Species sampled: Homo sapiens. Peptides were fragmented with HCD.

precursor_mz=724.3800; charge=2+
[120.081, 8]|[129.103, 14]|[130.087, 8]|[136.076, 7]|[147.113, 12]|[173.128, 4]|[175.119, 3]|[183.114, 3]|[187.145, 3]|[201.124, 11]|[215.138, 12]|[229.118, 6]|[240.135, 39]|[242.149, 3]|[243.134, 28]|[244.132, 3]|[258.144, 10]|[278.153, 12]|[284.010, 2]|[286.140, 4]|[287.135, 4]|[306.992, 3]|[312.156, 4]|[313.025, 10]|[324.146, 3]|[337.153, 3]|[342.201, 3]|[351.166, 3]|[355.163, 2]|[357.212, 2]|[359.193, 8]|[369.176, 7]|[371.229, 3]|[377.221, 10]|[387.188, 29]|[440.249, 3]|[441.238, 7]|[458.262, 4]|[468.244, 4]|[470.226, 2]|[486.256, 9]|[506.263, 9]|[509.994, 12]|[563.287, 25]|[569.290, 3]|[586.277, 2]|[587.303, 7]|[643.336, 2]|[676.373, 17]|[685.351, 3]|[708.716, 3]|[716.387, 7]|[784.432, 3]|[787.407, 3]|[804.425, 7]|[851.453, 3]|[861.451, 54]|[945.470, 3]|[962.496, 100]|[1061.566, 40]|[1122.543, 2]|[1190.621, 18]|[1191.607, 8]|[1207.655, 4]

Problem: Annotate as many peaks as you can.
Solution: 147.113 y1 +K, 278.153 y2 +M, 377.221 y3 +V, 506.263 y4 +E, 563.287 y5 +G, 676.373 y6 +L, 804.425 y7 +Q, 861.451 y8 +G, 962.496 y9 +T, 1061.566 y10 +V, 258.144 b3 +GSL, 387.188 b4 +E, 486.256 b5 +V, 587.303 b6 +T, 129.103 y1-H2O, 130.087 y1-NH3, 787.407 y7-NH3, 945.470 y9-NH3, 240.135 b3-H2O, 369.176 b4-H2O, 468.244 b5-H2O, 569.290 b6-H2O, 359.193 a4, 458.262 a5, 173.128 SL-CO internal, 183.114 SL-H2O internal, 201.124 SL internal, 215.138 LE-CO internal, 229.118 EV internal, 242.149 QL internal, 243.134 LE internal, 286.140 GEV internal, 287.135 TGQ internal, 342.201 LEV internal

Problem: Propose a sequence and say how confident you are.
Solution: GSLEVTGQLGEVMK
Conf.: very strong, 99%
Competing matches: none close

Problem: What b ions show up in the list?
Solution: b3, b4, b5 and b6.

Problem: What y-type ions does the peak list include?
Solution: y1, y2, y3, y4, y5, y6, y7, y8, y9 and y10.